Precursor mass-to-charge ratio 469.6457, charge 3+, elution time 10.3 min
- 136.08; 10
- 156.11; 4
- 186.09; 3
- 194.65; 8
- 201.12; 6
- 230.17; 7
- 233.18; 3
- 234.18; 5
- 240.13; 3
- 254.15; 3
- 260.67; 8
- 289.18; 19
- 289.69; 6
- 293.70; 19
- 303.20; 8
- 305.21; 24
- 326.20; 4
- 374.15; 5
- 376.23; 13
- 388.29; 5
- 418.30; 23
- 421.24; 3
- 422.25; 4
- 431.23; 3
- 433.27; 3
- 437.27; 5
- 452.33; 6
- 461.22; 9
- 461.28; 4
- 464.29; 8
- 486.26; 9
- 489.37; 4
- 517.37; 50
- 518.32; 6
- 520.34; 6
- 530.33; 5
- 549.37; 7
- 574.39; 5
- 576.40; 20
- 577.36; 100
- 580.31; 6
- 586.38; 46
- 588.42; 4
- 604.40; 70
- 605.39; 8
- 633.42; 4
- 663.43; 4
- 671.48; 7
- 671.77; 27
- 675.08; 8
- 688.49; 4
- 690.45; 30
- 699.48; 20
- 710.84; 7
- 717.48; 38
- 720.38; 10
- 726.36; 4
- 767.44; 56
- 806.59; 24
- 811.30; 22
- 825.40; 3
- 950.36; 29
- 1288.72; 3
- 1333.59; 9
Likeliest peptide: [TMTpro]-LVSLIGS[Dehydrated]K[TMTpro]
Posterior probability: 0.90
Precursor error: -0.1 ppm; Intensity explained: 51%; Bond coverage: 6 of 7; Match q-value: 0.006; From protein: Proteasome subunit alpha type-1 (PSMA1, P25786); Protein positions: 108-115; Taxon: Homo sapiens; Observed mass: 1405.915 Da; Stretches of unproven order: S7-K8
Assigned peaks: 577.36 is y3, 604.40 is b3, 517.37 is b2, 586.38 is b3-H2O, 717.48 is b4, 690.45 is y4, 305.21 is intact tag, 418.30 is b1, 576.40 is a3, 289.18 is y3^2, 260.67 is y2^2, 520.34 is y2, 201.12 is internal SL, 437.27 is y6-NH3^2, 489.37 is a2, 240.13 is internal IGS[Dehydrated]

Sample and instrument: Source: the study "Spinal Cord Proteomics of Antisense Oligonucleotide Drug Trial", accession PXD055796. Species of origin: Homo sapiens. Recorded for this sample: run type: fraction series; material: spinal cord tissue; extract: high-pH reversed-phase peptide fraction; fraction: 49. The protease here was trypsin. The instrument was Orbitrap Astral, and the fragmentation method was HCD.